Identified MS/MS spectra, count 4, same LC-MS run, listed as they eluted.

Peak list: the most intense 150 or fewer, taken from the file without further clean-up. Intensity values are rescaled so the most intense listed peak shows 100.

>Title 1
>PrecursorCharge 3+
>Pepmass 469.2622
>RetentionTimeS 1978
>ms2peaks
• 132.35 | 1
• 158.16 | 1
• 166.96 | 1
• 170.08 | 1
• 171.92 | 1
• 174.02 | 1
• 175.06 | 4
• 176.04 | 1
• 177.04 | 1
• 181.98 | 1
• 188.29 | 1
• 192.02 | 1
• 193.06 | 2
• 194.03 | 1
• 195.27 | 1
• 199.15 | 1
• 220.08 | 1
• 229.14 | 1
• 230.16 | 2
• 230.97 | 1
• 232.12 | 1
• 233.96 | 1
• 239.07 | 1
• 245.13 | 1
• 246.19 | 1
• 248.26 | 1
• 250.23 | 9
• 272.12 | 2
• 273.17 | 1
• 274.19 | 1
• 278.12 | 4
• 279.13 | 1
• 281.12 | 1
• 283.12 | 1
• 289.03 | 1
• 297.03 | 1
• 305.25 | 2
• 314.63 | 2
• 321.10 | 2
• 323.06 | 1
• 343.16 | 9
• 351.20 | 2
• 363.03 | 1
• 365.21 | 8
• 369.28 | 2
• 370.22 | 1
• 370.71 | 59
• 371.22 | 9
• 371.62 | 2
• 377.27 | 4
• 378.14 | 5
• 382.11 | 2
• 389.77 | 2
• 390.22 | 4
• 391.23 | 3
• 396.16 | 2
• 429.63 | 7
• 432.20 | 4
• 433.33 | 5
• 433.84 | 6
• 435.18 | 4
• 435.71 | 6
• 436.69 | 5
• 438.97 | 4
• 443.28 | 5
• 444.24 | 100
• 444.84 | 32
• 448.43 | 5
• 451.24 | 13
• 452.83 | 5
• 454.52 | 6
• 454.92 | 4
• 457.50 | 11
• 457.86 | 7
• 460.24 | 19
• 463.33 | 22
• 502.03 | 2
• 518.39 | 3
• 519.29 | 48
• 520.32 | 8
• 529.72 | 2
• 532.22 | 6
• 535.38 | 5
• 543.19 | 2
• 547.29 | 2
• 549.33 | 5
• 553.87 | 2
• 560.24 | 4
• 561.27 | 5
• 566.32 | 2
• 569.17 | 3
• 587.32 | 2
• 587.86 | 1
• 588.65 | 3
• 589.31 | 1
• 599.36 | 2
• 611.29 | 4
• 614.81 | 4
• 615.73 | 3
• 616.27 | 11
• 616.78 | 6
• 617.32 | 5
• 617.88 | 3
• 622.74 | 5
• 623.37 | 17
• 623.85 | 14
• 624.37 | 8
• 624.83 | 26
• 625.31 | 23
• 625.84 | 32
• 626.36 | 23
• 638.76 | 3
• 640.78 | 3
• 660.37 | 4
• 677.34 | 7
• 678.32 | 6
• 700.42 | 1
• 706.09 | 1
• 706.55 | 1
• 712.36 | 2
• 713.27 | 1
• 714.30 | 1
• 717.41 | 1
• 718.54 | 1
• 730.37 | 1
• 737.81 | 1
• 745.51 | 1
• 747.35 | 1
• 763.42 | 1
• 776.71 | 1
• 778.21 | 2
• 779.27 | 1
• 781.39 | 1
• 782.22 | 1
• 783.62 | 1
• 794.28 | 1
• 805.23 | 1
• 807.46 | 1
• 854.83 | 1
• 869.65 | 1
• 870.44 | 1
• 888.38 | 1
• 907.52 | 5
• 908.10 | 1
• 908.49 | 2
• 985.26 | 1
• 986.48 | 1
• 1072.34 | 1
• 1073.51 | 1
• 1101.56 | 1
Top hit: [TMTpro]-VDSATERPAR (0.99)
Calculated mass: 1404.7646 Da; Protein: Electron transfer flavoprotein subunit beta (KY5_0897c, A0A291Q352); Protein positions: 226-235
Annotation: 444.24 = y8++, 519.29 = b2, 463.33 = precursor-H2O+++, 616.27 = b9++, 250.23 = y4++, 343.16 = y3, 520.32 = b2 isotope, 365.21 = y6++, 677.34 = b4, 532.22 = b7++, 907.52 = b6, 175.06 = y1

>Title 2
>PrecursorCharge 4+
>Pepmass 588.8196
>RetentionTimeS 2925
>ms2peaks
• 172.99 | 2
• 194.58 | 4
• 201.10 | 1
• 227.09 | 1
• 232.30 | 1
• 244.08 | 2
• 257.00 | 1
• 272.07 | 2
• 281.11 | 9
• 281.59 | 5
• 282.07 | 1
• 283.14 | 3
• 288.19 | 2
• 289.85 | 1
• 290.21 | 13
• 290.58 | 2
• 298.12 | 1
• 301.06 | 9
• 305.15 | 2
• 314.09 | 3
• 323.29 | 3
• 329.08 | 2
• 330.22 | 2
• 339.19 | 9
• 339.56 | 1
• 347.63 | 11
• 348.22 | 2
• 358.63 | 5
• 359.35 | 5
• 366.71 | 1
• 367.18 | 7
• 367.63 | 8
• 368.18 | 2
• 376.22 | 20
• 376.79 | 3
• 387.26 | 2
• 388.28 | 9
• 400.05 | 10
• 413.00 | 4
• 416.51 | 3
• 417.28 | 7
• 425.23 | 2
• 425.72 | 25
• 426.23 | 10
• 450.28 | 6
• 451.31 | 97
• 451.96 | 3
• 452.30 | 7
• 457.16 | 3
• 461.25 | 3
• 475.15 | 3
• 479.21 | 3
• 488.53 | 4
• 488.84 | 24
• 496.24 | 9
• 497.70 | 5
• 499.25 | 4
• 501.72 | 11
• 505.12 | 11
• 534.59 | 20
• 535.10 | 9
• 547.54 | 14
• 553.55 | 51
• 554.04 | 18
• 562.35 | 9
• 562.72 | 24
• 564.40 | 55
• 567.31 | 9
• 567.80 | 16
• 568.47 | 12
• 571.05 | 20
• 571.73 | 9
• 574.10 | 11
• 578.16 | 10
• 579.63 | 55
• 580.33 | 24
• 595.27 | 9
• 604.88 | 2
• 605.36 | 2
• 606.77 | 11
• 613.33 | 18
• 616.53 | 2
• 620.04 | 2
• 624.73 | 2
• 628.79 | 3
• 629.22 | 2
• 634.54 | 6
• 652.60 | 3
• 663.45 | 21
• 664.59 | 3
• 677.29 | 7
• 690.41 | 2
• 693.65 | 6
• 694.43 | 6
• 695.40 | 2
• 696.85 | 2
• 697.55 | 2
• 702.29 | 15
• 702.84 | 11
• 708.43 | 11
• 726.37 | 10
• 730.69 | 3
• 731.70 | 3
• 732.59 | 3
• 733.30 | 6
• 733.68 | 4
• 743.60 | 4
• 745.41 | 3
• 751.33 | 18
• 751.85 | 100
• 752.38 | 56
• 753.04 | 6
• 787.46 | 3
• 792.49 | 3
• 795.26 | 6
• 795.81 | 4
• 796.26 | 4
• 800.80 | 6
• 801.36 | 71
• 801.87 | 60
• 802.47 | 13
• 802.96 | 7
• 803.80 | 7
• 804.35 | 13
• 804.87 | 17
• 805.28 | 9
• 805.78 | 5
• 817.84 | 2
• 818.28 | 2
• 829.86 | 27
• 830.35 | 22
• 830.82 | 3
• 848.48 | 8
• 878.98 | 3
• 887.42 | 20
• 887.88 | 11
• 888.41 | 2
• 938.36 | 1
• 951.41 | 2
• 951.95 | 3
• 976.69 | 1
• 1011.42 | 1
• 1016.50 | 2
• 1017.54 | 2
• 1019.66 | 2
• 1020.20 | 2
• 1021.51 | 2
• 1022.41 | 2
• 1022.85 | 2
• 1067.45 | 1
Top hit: [TMTpro]-YQGGNNAGHTVVVGDQK[TMTpro] (0.99)
Calculated mass: 2351.2479 Da; Protein: Adenylosuccinate synthetase (purA, A0A291QCP7); Protein positions: 33-49
Annotation: 751.85 = b12++, 451.31 = y1, 801.36 = b13++, 579.63 = y2, 830.35 = b14++, 887.42 = b15++, 751.33 = y4, 568.47 = a2, 702.84 = b11++, 694.43 = y3, 695.40 = y3 isotope

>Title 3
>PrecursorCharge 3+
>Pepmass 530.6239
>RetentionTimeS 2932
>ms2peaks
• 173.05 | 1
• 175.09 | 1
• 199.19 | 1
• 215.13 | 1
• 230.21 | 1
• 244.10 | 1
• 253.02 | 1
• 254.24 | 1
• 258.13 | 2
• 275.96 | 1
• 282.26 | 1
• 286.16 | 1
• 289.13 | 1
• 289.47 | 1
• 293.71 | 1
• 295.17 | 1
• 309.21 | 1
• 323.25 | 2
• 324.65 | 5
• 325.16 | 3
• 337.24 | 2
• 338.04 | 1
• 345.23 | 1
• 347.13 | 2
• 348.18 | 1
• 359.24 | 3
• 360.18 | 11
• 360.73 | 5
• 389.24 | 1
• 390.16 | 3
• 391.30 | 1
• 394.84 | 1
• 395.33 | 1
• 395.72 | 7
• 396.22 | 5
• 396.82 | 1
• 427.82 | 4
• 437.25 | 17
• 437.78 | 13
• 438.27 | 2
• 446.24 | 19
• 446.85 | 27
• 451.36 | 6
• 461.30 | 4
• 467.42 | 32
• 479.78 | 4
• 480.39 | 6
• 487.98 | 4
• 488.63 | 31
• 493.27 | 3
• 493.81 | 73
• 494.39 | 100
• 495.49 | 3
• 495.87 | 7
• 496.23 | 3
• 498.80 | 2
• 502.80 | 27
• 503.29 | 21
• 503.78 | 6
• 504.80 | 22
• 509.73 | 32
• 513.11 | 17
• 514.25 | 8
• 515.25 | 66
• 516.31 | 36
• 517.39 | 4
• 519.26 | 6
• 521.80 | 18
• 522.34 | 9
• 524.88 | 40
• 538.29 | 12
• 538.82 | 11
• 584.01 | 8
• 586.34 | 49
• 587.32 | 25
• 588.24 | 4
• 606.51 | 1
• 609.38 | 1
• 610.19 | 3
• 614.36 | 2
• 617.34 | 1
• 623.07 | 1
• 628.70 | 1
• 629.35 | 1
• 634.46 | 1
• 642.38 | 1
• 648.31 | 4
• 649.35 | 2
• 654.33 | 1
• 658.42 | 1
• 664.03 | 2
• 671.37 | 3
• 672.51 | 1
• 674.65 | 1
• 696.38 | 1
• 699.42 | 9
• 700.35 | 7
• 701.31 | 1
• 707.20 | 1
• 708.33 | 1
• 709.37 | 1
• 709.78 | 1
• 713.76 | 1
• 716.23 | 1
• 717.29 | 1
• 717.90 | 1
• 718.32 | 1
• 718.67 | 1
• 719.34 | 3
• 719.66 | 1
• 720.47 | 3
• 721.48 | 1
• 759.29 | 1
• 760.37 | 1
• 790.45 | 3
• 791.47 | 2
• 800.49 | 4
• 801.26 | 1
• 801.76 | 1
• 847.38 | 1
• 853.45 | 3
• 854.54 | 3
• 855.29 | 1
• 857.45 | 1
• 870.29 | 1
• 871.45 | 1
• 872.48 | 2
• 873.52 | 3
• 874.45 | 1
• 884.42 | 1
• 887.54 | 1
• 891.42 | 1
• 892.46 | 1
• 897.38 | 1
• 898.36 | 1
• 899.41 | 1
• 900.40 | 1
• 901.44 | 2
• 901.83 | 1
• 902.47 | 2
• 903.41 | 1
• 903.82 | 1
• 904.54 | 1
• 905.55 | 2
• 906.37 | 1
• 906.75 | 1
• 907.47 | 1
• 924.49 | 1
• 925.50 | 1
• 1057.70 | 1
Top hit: [TMTpro]-GTNAAATLAPAGDR (0.99)
Calculated mass: 1588.8494 Da; Protein: TolB protein (KY5_0227c, A0A291Q171); Protein positions: 53-66
Annotation: 493.81 = b8-H2O++, 515.25 = y5, 586.34 = y6, 524.88 = precursor-H2O+++, 502.80 = b8++, 587.32 = y6 isotope, 446.24 = b7++, 437.25 = b7-H2O++, 538.29 = b9++, 360.18 = b5++, 699.42 = y7, 800.49 = y8, 648.31 = b4, 873.52 = b7-H2O, 790.45 = b6, 719.34 = b5, 874.45 = b7-H2O isotope

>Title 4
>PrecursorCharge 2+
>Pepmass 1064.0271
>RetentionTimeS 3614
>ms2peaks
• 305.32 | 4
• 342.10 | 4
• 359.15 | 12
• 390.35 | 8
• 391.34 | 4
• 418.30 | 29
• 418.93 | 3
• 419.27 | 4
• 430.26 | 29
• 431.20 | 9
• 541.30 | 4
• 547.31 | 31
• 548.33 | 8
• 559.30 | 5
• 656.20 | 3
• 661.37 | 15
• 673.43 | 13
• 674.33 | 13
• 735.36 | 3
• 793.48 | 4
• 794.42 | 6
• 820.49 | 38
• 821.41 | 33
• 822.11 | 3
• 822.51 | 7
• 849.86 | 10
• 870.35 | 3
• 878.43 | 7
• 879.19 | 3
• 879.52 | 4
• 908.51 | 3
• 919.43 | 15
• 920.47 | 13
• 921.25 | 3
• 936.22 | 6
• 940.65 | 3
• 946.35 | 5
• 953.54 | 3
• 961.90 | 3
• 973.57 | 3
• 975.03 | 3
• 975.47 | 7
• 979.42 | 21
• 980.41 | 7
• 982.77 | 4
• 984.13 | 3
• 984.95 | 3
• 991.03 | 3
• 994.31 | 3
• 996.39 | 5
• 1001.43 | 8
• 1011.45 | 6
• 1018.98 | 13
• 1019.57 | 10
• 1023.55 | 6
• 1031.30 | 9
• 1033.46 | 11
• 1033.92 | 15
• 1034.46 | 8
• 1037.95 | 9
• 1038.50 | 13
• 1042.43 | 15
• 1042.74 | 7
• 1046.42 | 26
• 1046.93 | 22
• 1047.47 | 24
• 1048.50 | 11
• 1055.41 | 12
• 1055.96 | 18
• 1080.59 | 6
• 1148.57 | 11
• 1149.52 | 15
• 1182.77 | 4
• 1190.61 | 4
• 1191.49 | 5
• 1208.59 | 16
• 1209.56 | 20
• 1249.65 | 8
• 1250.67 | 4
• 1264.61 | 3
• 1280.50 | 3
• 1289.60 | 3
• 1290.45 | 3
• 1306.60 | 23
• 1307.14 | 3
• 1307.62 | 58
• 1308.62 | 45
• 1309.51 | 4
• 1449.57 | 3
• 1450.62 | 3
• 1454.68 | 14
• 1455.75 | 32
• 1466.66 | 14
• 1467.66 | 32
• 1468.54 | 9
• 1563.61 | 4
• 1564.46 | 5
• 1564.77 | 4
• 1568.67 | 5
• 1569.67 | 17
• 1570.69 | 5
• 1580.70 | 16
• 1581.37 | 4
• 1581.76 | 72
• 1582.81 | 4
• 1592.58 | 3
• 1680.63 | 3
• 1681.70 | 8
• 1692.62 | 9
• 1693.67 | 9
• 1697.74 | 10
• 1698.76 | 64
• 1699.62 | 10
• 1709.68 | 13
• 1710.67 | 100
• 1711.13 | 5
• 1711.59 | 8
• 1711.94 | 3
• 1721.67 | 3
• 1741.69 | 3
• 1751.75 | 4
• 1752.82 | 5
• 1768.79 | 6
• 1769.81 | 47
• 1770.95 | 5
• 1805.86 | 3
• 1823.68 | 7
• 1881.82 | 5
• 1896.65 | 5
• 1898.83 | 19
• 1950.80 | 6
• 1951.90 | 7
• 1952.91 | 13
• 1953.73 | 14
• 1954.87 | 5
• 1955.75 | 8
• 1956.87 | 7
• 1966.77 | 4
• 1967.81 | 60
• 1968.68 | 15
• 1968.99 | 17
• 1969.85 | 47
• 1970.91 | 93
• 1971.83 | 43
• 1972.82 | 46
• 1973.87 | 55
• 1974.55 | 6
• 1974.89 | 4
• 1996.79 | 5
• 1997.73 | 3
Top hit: [TMTpro]-IENC[Carbamidomethyl]GTTQVFNEAPSR (0.99)
Calculated mass: 2126.0387 Da; Protein: ABC transporter (Iron.B12.siderophore.hemin), periplasmic substrate-binding component (KY5_0613c, A0A291Q1L7); Protein positions: 52-67
Annotation: 1307.62 = b9, 1308.62 = b9 isotope, 820.49 = y7, 547.31 = b2, 430.26 = y4, 418.30 = b1, 1047.47 = y9, 1306.60 = y12, 979.42 = b6, 1055.96 = precursor-NH3++, 1580.70 = y14, 1208.59 = b8, 661.37 = b3, 919.43 = y8, 1454.68 = b10, 1953.73 = b15 isotope, 1466.66 = y13, 1709.68 = y15, 1952.91 = b15, 673.43 = y6, 359.15 = y3, 1048.50 = y9 isotope, 1148.57 = y10, 1697.74 = b12, 431.20 = y4 isotope, 1692.62 = y15-NH3, 1693.67 = y15-NH3 isotope, 390.35 = a1, 1249.65 = y11, 548.33 = b2 isotope, 878.43 = b5, 980.41 = b6 isotope, 1080.59 = b7, 1768.79 = b13, 1191.49 = b8-NH3, 1568.67 = b11, 1752.82 = b13-NH3 isotope, 559.30 = y5, 342.10 = y3-NH3, 1190.61 = b8-H2O, 793.48 = a4, 1250.67 = y11 isotope, 1751.75 = b13-NH3, 1563.61 = y14-NH3, 541.30 = y5-H2O, 656.20 = y6-NH3, 1449.57 = y13-NH3

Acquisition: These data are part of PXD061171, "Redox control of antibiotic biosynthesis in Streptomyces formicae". Source species: Streptomyces formicae. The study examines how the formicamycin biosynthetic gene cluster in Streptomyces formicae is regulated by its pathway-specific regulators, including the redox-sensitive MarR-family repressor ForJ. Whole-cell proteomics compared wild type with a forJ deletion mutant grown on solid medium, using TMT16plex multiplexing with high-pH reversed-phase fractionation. Sample details: material: whole-cell biomass; medium: SFM agar; time: 5 days growth. The enzyme used for digestion was trypsin. Fragmentation: CID; instrument: Orbitrap Eclipse. Fragment tolerance: 0.5 m/z.